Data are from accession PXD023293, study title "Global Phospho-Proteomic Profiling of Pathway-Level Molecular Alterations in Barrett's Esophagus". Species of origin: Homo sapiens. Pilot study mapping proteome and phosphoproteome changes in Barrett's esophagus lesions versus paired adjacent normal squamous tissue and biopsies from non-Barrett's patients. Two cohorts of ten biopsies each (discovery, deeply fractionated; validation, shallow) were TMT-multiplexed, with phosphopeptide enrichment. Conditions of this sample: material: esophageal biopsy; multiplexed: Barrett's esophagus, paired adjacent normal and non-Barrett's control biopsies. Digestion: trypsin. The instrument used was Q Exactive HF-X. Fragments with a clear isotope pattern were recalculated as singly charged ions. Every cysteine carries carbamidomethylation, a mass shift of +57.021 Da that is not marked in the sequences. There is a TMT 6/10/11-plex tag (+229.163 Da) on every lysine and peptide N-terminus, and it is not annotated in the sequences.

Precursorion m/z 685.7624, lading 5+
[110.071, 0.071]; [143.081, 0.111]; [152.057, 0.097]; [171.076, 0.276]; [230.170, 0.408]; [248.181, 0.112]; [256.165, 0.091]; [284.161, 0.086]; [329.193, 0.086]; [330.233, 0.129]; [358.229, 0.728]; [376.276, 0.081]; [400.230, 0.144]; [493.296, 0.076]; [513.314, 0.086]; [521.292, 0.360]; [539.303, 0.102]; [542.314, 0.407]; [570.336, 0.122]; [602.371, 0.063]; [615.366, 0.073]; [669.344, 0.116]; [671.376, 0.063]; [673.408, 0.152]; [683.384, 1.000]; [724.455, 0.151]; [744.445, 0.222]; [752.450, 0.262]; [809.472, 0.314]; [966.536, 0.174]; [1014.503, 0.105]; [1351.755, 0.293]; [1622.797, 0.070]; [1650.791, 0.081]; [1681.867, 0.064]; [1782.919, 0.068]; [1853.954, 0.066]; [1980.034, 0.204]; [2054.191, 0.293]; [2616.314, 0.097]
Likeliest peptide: GPTGPIGP(+15.99)P(+15.99)GPAGQP(+15.99)GDKGEGGAP(+15.99)GLP(+15.99)GIAGPR, outside chance; else GPTGPIGPP(+15.99)GP(+15.99)AGQP(+15.99)GDKGEGGAP(+15.99)GLP(+15.99)GIAGPR, outside chance
The fragments leave the site open.
Neutral mass: 3423.776 Da
Peak labels (first sequence):
143.08  int. GP(+15.99)-CO
171.08  int. GP(+15.99)
230.17  cleaved tag
284.16  int. IGP(+15.99)
329.19  y3
400.23  y4
513.31  y5
542.31  b4
570.34  y6
669.34  y15²⁺
683.38  y7
724.46  a6
752.45  b6
809.47  b7
966.54  y10
1980.03  y19
2616.31  y26